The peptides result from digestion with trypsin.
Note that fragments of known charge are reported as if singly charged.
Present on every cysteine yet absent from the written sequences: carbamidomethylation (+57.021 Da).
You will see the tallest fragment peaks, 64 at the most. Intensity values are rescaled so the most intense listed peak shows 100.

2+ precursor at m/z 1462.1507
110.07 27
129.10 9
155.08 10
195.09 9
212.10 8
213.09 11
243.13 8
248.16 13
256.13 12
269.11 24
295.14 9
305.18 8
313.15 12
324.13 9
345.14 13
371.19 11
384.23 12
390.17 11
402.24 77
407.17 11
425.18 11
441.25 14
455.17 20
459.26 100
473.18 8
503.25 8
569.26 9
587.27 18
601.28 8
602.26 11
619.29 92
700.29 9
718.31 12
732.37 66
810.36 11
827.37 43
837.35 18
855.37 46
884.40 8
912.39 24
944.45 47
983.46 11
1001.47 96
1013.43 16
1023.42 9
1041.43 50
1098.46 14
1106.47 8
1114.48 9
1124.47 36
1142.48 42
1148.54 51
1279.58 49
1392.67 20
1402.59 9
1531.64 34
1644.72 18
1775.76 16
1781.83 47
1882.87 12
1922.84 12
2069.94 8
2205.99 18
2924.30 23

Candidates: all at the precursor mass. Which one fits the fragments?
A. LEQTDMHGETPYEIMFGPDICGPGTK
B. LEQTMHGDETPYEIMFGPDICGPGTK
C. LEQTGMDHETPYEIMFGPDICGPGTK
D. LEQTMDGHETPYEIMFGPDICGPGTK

A fits best. Matched b and y fragment ions: 27 for A, 23 for B, 23 for C and 25 for D.

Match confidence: high, 99%
Assignments: {"immonium H": 110.07, "y1-18": 129.10, "int GP": 155.08, "int HG": 195.09, "int GPG": 212.10, "int PD": 213.09, "b2": 243.13, "y2": 248.16, "int PGT": 256.13, "int MH": 269.11, "y3": 305.18, "int GPGT": 313.15, "int HGE": 324.13, "int QTD": 345.14, "b3": 371.19, "y4-18": 384.23, "int PYE": 390.17, "y4": 402.24, "int HGET": 425.18, "y5-18": 441.25, "int MHGE": 455.17, "y5": 459.26, "int PYEI": 503.25, "b5-18": 569.26, "b5": 587.27, "y6-18": 601.28, "y6-17": 602.26, "y6": 619.29, "b6-18": 700.29, "b6": 718.31, "y7": 732.37, "a7": 827.37, "b7-18": 837.35, "b7": 855.37, "a8": 884.40, "b8": 912.39, "y9": 944.45, "y10-18": 983.46, "y10": 1001.47, "a9": 1013.43, "b9-18": 1023.42, "b9": 1041.43, "a10": 1114.48, "b10-18": 1124.47, "b10": 1142.48, "y11": 1148.54, "y12": 1279.58, "y13": 1392.67, "b12": 1402.59, "b13": 1531.64, "b14": 1644.72, "b15": 1775.76, "y16": 1781.83, "y17": 1882.87, "b16": 1922.84, "y20": 2205.99}